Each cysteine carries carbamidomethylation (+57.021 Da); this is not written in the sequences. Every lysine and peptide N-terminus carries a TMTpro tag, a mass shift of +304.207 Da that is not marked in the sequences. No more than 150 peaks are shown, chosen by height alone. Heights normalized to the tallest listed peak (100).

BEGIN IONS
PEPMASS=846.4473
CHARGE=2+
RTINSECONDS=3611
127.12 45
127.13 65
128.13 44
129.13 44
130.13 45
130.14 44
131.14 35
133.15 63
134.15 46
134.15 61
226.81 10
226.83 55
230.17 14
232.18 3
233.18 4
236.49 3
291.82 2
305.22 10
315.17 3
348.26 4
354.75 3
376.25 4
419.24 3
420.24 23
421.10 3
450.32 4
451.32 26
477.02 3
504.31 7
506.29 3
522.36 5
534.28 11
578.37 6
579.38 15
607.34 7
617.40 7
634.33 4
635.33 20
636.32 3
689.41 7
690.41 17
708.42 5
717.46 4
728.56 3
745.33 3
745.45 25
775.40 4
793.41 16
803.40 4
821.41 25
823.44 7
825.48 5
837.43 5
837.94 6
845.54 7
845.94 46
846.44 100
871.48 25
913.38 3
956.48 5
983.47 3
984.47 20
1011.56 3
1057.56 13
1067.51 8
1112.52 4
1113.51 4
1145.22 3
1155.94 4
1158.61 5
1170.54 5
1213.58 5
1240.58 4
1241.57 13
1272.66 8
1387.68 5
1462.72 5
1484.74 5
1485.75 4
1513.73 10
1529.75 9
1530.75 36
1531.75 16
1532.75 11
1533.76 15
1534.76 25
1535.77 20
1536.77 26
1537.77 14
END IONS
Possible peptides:
1) DNTWYT(fo)GAK, 0.90
Mods: formylation on T6 | Elemental formula: C64[13C]14H116N14[15N]4O23 | Calculated monoisotopic mass: 1690.8812 Da | Precursor mass error: -0.7 ppm | Matched intensity: 64% | Bonds covered: 8 of 8 | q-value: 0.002
Fragment annotation: reporter ion at 127.12, reporter ion at 127.13, reporter ion at 128.13, reporter ion at 129.13, reporter ion at 130.13, reporter ion at 130.14, reporter ion at 131.14, reporter ion at 133.15, reporter ion at 134.15, reporter ion at 134.15, intact tag at 305.22, b1 at 420.24, y1 at 451.32, a2 at 506.29, y2 at 522.36, b2 at 534.28, y3 at 579.38, a3 at 607.34, b3 at 635.33, y4-H2O at 690.41, y4 at 708.42, a4 at 793.41, b4-H2O at 803.40, b4 at 821.41, parent-NH3(2+) at 837.94, parent(2+) at 846.44, y5 at 871.48, a5 at 956.48, b5 at 984.47, y6 at 1057.56, b6 at 1113.51, y7 at 1158.61, b7 at 1170.54, a8 at 1213.58, b8 at 1241.57, y8 at 1272.66

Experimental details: enzyme=trypsin. Data were collected on Orbitrap Fusion Lumos.